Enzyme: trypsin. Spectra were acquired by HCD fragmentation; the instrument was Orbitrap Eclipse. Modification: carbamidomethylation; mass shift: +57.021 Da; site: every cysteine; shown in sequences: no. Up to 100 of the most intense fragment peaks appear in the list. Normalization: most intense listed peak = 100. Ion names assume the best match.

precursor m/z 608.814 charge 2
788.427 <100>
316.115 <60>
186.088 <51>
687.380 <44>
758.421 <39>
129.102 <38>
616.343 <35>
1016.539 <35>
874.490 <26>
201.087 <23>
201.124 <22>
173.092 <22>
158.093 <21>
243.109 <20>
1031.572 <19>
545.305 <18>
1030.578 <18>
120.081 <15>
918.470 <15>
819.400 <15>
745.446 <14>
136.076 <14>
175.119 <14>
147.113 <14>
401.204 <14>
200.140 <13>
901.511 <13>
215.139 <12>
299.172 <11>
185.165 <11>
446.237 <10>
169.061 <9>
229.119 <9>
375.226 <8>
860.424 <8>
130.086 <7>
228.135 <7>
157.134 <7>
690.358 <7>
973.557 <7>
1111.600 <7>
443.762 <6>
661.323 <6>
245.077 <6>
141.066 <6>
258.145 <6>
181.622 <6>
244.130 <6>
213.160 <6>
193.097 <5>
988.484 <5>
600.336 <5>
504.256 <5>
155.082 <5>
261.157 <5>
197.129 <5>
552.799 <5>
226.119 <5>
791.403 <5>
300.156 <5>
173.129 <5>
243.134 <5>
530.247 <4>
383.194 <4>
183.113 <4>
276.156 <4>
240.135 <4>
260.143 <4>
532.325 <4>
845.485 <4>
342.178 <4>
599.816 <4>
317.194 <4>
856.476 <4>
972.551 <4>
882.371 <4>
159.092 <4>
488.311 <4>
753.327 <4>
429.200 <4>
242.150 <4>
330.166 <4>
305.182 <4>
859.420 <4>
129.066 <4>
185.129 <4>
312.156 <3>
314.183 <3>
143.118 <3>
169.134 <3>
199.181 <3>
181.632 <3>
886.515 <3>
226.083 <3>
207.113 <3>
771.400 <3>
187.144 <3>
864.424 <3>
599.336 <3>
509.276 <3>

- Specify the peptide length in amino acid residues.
  It has 12 residues.

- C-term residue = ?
  Arginine (R)

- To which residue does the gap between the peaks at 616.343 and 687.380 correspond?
  The residue matching the gap of 71.037 is alanine (A), residue mass 71.037.

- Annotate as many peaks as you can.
  158.093 is y1-NH3, 173.092 is a2, 175.119 is y1, 201.087 is b2, 226.119 is internal-TAA-H2O, 242.150 is internal-AAV, 244.130 is internal-TAA, 300.156 is internal-AVE, 312.156 is internal-DIT-H2O, 316.115 is b3, 317.194 is y3, 330.166 is internal-DIT, 401.204 is a4, 429.200 is b4, 446.237 is y4, 530.247 is b5, 545.305 is y5, 616.343 is y6, 687.380 is y7, 788.427 is y8, 901.511 is y9, 1016.539 is y10

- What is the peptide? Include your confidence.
  * AEDITAAVEAAR (confidence 99%)

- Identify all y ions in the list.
  y1, y3, y4, y5, y6, y7, y8, y9 and y10.